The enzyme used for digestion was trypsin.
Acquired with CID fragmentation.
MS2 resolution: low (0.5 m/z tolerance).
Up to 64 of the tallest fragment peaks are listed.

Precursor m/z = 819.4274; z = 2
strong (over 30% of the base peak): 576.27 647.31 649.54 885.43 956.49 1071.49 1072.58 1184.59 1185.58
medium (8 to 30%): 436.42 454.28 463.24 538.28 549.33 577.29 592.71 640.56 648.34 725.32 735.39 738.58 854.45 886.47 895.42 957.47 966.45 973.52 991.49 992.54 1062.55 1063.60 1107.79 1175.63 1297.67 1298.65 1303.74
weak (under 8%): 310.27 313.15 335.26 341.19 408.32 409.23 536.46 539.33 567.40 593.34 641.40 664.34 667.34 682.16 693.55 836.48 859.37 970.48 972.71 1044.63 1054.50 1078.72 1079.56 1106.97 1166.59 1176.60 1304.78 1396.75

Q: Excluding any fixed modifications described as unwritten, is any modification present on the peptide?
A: Yes, specifically carbamidomethylation on C14.

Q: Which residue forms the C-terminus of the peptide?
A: Arginine (R)

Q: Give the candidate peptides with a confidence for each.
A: GSPVILDATHALQC[Carbamidomethyl]R
Confidence: 99%
Also possible: none found

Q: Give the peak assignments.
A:
a(4) 313.15
y(2) 335.26
b(4) 341.19
b(5) 454.28
y(3) 463.24
y(9)^2 536.46
b(6)-H2O 549.33
b(6) 567.40
y(4) 576.27
y(4) iso1 577.29
y(10)^2 592.71
y(11)-H2O^2 640.56
y(5) 647.31
y(5) iso1 648.34
y(11)^2 649.54
b(7)-H2O 664.34
b(8)-H2O 735.39
y(13)-H2O^2 738.58
b(9)-H2O 836.48
b(9) 854.45
y(7) 885.43
y(7) iso1 886.47
y(8) 956.49
y(8) iso1 957.47
b(10)-H2O 973.52
b(10) 991.49
b(10) iso1 992.54
b(11)-H2O 1044.63
y(9)-NH3 1054.50
b(11) 1062.55
b(11) iso1 1063.60
y(9) 1071.49
y(9) iso1 1072.58
y(10)-H2O 1166.59
b(12) 1175.63
b(12) iso1 1176.60
y(10) 1184.59
y(10) iso1 1185.58
y(11) 1297.67
y(11) iso1 1298.65
b(13) 1303.74
b(13) iso1 1304.78
y(12) 1396.75

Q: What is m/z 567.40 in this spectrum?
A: You are looking at b(6) at m/z 567.40, which corresponds to the first 6 residues (GSPVIL), charge 1+.

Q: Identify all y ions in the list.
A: y2, y3, y4, y5, y7, y8, y9, y10, y11 and y12.

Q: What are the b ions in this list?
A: b4, b5, b6, b9, b10, b11, b12 and b13.